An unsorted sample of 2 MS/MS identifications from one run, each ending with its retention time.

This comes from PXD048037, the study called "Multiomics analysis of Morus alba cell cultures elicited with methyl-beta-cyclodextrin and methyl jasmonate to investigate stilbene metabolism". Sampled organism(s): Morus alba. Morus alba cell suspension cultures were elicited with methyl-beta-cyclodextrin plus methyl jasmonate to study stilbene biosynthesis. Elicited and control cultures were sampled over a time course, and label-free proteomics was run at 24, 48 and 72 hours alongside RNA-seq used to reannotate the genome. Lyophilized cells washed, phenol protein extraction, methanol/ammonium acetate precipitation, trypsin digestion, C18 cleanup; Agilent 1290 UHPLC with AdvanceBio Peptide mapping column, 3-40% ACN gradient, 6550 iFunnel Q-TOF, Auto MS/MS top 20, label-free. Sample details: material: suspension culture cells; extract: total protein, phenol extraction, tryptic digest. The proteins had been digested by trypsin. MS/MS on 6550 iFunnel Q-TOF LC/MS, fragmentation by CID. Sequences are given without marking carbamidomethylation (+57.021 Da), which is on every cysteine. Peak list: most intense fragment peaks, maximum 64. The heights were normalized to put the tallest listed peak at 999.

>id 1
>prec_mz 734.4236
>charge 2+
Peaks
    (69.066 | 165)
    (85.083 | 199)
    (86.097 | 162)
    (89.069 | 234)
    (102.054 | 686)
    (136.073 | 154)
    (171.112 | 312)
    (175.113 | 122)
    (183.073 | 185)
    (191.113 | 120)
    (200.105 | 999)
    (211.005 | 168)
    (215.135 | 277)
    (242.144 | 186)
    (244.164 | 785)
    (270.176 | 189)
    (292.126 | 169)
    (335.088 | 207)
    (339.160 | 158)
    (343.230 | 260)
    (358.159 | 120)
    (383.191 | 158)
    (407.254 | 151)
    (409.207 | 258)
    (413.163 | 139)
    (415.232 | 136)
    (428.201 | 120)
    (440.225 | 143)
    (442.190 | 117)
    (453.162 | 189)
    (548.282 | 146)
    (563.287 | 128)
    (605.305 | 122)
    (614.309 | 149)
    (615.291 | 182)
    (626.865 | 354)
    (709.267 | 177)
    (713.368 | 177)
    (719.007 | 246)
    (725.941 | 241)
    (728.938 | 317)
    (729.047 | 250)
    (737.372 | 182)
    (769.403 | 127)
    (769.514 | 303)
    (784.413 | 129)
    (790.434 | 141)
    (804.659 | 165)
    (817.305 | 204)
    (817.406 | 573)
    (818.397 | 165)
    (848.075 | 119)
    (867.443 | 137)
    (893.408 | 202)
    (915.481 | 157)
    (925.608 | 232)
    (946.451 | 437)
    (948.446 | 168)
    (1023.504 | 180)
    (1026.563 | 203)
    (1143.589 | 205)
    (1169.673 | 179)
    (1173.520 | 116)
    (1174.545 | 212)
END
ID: AQVEN[Deamidated]GVLTIVVPK 98%
Interpreted peaks: 244.164 = y2+ +PK; 343.230 = y3+ +V; 769.514 = y7+; 925.608 = y9+ +GV; 1169.673 = y11+ +EN[Deamidated]; 200.105 = b2+ +AQ; 1026.563 = b10+; 183.073 = b2-NH3+; 86.097 = imm. L/I; 102.054 = imm. E
Recorded at 70.1 min

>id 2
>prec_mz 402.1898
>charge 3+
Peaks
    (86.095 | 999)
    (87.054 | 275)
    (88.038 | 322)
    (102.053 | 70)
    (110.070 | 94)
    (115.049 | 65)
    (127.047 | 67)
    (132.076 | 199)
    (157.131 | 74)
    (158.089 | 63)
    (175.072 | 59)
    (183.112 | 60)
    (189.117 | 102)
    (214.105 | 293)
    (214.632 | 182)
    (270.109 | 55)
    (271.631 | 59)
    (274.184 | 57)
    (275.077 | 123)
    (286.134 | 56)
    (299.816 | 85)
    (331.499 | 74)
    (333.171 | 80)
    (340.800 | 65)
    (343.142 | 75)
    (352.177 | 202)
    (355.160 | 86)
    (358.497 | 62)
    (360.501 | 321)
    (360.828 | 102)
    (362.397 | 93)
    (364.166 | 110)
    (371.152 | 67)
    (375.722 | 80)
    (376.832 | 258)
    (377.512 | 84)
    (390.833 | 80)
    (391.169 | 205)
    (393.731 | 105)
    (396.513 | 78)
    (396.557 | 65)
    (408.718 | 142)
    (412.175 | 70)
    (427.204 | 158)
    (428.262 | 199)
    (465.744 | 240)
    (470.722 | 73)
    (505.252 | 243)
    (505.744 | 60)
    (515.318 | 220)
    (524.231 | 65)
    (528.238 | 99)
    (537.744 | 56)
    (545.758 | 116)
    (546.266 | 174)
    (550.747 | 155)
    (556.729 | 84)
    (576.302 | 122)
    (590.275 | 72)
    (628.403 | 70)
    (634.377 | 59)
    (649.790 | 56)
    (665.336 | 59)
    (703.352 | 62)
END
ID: NCNLLYHDR 99%
Interpreted peaks: 427.204 = y3+ +HDR; 214.105 = y3++; 590.275 = y4+ +Y; 703.352 = y5+ +L; 352.177 = y5++; 408.718 = y6++ +L; 465.744 = y7++ +N; 545.758 = y8++ +C; 275.077 = b2+ +NC; 87.054 = a1+; 396.513 = precursor-NH3+++; 86.095 = imm. L/I; 88.038 = imm. D; 110.070 = imm. H
Recorded at 23.8 min